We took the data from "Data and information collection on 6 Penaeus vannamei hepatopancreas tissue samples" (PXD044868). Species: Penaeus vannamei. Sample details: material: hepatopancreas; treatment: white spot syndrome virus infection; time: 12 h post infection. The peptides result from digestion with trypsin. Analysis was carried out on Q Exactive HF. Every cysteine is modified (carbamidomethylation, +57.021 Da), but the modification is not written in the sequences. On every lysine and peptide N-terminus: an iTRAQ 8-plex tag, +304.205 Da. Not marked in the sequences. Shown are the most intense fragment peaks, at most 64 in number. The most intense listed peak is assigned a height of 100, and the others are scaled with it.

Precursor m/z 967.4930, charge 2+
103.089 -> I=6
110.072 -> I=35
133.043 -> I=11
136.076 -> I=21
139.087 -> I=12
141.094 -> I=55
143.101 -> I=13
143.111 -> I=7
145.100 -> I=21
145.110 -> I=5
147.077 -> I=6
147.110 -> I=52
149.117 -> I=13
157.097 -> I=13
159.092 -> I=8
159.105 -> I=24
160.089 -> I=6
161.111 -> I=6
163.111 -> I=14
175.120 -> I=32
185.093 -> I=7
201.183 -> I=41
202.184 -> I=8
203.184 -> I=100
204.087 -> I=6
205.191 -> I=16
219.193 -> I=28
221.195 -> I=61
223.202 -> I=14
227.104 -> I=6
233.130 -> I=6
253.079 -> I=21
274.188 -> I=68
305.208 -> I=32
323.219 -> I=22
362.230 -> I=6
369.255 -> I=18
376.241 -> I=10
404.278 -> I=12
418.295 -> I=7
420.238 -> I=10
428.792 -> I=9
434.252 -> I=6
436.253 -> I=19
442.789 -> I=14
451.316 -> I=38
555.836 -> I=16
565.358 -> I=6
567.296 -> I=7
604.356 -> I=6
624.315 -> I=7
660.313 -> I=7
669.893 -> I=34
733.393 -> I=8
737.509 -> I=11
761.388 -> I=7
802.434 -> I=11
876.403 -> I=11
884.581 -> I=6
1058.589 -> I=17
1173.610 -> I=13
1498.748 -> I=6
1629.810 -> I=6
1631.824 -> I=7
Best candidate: MMGHN(+0.98)SELNIIDVR [99%]
Elemental formula: C74[13C]7H136N23[15N]O26S2 | Monoisotopic mass: 1932.9704 Da | Precursor error: +0.5 ppm | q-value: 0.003 | Order not shown by the fragments: S6-N9, I10-D12
Ions assigned:
110.072 imm H
175.120 y1
274.188 y2
436.253 b1
567.296 b2
624.315 b3
660.313 b9(2+)
761.388 b4
876.403 b5
1058.589 y9
1173.610 y10
1498.748 y13